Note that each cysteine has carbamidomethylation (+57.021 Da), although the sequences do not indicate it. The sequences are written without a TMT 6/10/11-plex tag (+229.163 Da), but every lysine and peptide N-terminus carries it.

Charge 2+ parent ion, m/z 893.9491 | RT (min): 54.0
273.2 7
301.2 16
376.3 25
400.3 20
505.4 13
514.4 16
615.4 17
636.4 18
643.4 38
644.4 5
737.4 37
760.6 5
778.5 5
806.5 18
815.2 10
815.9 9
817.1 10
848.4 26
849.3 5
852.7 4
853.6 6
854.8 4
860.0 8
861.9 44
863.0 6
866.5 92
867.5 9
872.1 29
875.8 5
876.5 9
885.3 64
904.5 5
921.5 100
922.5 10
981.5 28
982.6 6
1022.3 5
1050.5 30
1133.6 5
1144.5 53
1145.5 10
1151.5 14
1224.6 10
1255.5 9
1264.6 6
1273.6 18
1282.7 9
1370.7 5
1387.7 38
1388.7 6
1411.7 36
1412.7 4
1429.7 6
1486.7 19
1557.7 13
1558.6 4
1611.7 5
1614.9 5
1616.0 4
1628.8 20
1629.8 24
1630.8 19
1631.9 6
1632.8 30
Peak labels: 376.3 (y1), 505.4 (y2), 636.4 (y3), 737.4 (y4), 866.5 (y5), 981.5 (y6), 1144.5 (y7), 1273.6 (y8), 1387.7 (y9), 1486.7 (y10), 301.2 (b1), 400.3 (b2), 514.4 (b3), 643.4 (b4), 806.5 (b5), 921.5 (b6), 1050.5 (b7), 1151.5 (b8), 1282.7 (b9), 1411.7 (b10), 1255.5 (y8-H2O), 1370.7 (y9-NH3), 904.5 (b6-NH3), 1133.6 (b8-H2O), 1264.6 (b9-H2O), 273.2 (a1), 615.4 (a4), 778.5 (a5), 885.3 (p-H2O++), 644.4 (b4 isotope), 867.5 (y5 isotope), 922.5 (b6 isotope), 982.6 (y6 isotope), 1145.5 (y7 isotope), 1388.7 (y9 isotope), 1412.7 (b10 isotope)
Potential peptides: {"AVNEYDETMEK": "99%"}
PTMs: only the fixed ones
Formula: C71[13C]8H125N15[15N]2O27S
Precursor error: -1.4 ppm
Explained intensity: 71%
Bond coverage: 10 of 10
Precursor neutral mass: 1785.884 Da
Order not shown by the fragments: none

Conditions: Species sampled: Homo sapiens. Sample details: fraction: 5. The protease used was trypsin. Tandem mass spectra were obtained on Orbitrap Fusion Lumos by means of CID fragmentation. Fragment tolerance: 0.5 m/z.